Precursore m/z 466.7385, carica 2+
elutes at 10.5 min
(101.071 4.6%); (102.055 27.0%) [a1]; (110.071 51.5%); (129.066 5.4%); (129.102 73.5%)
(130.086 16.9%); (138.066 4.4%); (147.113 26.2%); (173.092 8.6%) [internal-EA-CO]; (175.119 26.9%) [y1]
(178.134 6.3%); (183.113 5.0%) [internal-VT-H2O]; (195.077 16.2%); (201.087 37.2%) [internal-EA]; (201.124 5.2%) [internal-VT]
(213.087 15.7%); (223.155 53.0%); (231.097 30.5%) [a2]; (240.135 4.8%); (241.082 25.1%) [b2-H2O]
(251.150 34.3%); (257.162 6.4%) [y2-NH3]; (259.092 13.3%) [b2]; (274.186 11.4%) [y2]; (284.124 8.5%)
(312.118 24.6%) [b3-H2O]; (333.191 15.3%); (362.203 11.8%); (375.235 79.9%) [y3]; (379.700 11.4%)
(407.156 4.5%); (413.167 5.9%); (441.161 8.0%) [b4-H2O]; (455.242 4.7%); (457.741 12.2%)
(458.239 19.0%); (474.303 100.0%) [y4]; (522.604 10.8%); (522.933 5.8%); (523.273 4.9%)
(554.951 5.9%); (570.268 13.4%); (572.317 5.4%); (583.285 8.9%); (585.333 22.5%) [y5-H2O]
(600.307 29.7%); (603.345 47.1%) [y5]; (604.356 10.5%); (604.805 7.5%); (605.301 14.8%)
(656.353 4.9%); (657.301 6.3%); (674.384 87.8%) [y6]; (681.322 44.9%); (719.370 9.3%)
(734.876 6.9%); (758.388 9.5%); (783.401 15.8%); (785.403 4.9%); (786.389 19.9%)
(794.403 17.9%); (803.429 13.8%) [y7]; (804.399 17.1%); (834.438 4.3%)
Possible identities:
1. EEAEVTVR - 99%
Mods: none
Chemical formula: C38H65N11O16
Monoisotopic mass: 931.4611 Da
Intensity explained: 46%
Cleavages seen: 7 of 7
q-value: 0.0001
Source protein: Uncharacterized protein (Amuc_1473, B2UL22)
Order not fixed by the main ion series: none

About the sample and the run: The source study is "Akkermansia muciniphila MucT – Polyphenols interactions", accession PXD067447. Organism: Akkermansia muciniphila ATCC BAA-835. Conditions of this sample: strain: MucT (ATCC BAA-835); material: cells; medium: basal medium; treatment: vehicle control; time: 12 h. Protein cleavage by trypsin. The mass spectrometer used was Orbitrap Exploris 480, with HCD as the fragmentation method.